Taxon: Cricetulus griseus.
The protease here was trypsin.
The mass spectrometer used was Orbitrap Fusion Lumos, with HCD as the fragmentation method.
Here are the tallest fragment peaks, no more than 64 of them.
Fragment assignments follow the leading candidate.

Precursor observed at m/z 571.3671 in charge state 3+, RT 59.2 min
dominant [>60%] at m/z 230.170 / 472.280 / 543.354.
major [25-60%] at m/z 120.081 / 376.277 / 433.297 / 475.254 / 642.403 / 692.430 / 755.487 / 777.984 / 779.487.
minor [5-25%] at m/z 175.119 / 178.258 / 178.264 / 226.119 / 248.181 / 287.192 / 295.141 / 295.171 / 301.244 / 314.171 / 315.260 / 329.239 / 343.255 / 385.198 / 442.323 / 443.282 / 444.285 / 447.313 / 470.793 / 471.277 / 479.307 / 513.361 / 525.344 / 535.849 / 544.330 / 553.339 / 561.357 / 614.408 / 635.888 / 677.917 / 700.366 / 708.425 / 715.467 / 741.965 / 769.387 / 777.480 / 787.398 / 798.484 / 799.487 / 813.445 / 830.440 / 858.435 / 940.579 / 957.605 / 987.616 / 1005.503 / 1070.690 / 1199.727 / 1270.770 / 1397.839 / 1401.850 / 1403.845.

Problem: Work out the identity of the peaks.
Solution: 376.277 y1; 957.605 y6; 479.307 y6^2+; 1070.690 y7; 535.849 y7^2+; 1199.727 y8; 1270.770 y9; 635.888 y9^2+; 692.430 y10^2+; 329.239 b1; 442.323 b2; 513.361 b3; 642.403 b4; 755.487 b5; 715.467 y4-NH3; 940.579 y6-NH3; 470.793 y6-NH3^2+; 301.244 a1; 614.408 a4; 314.171 int. LAE; 230.170 tag ion

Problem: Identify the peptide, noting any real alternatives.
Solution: [TMT6plex]-VLAELPQSLRK[TMT6plex], confident
Further peaks fit a co-eluting peptide: [TMT6plex]-MNPQSAFFQGK[TMT6plex] [z=3] - 433.297 y2; 475.254 b2; 561.357 y3; 700.366 b4; 708.425 y4; 787.398 b5; 858.435 b6; 1005.503 b7